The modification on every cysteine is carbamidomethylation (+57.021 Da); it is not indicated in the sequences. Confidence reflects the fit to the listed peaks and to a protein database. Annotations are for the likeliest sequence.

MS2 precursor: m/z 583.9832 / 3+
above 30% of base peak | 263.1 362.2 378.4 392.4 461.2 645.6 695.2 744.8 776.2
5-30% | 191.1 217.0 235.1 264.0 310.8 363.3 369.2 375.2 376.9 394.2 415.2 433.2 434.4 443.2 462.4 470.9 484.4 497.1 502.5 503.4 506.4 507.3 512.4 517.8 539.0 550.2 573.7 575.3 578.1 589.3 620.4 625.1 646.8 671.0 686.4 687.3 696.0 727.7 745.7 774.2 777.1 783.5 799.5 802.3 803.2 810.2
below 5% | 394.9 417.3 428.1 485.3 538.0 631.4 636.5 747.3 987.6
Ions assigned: 235.1 [a_2], 263.1 [b_2], 362.2 [b_3], 363.3 [b_3 iso1], 369.2 [y_3-H2O], 433.2 [a_4], 443.2 [b_4-H2O], 461.2 [b_4], 462.4 [b_4 iso1], 484.4 [y_4], 485.3 [y_4 iso1], 502.5 [y_8++], 538.0 [y_9++], 589.3 [b_5], 631.4 [y_5], 645.6 [y_11++], 695.2 [y_12++], 744.8 [y_13++], 747.3 [b_7], 802.3 [y_14++]
Top hit: FDVVQSASERFPVLR (99%)
Modifications: none | Molecular formula: C79H124N22O23 | Intensity explained: 55% | Protein: Aminopeptidase N (L860_02680, A0A9X5R413) | Residues: 480-494 | Taxon: Cutibacterium granulosum | Precursor neutral mass: 1748.928 Da

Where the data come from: Species sampled: Cutibacterium granulosum DSM 20700. The protein sample was treated with trypsin for digestion. Acquisition: CID on Orbitrap Fusion Lumos. Low-resolution MS/MS; allow 0.5 m/z on fragment masses.